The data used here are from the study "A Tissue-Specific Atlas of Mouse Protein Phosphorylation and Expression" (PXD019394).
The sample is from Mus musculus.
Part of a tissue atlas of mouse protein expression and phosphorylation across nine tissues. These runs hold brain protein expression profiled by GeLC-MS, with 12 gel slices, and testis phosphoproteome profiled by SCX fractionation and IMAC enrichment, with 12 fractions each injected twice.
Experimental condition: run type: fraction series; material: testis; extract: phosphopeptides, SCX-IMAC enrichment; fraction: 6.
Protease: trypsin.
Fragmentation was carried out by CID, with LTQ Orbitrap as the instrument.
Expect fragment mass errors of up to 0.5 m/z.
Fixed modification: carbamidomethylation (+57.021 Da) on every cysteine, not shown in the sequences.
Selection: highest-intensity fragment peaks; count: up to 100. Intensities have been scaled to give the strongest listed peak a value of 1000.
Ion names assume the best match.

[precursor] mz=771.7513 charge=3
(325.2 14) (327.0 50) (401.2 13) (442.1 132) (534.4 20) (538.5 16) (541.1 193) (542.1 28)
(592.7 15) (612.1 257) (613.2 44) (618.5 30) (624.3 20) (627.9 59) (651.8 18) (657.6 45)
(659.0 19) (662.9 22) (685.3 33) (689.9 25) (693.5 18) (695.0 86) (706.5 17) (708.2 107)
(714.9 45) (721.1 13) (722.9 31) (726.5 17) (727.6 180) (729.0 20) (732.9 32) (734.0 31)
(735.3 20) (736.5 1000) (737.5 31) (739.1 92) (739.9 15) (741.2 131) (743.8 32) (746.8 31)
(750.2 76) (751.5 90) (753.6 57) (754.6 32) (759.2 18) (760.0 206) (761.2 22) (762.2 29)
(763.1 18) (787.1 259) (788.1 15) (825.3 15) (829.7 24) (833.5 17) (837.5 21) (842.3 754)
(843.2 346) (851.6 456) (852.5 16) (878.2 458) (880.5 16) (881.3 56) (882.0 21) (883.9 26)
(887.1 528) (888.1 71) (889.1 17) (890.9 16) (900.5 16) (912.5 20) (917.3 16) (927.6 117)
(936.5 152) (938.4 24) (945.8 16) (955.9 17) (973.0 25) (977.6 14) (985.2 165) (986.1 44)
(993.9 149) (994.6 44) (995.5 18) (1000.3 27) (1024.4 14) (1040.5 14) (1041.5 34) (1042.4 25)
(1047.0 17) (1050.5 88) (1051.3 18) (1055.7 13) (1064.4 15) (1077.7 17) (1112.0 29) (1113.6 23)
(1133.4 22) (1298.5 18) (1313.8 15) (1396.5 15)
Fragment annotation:
| m/z | ion |
|---|---|
| 1113.6 | y12 |
| 708.2 | y15^2 +TEA |
| 736.5 | y16^2 +G |
| 787.1 | y17^2 +T |
| 851.6 | y18^2 +E |
| 887.1 | y19^2 +A |
| 936.5 | y20^2 +V |
| 993.9 | y21^2 +D |
| 1050.5 | y22^2 +L |
| 327.0 | b3 +(+43.01)-AVL |
| 442.1 | b4 +D |
| 541.1 | b5 +V |
| 612.1 | b6 +A |
| 741.2 | b7 +E |
| 842.3 | b8 +T |
| 1000.3 | b10 +GT |
| 927.6 | y20-H2O^2 |
| 1041.5 | y22-H2O^2 |
| 881.3 | b9-H2O |
| 985.2 | y21-H2O^2 or y21-NH3^2 |
| 542.1 | b5 M+1 |
| 613.2 | b6 M+1 |
| 843.2 | b8 M+1 |
Candidates, best first:
1) (+43.01)-AVLDVAETGTEAAAATGVIGGIRK	probable
Molecular formula: C98H169N29O35
Calculated monoisotopic mass: 2312.2336 Da
Explained intensity: 64%
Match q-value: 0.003
Source protein: Serine protease inhibitor A3K (Serpina3k, P07759)
Taxon: Mus musculus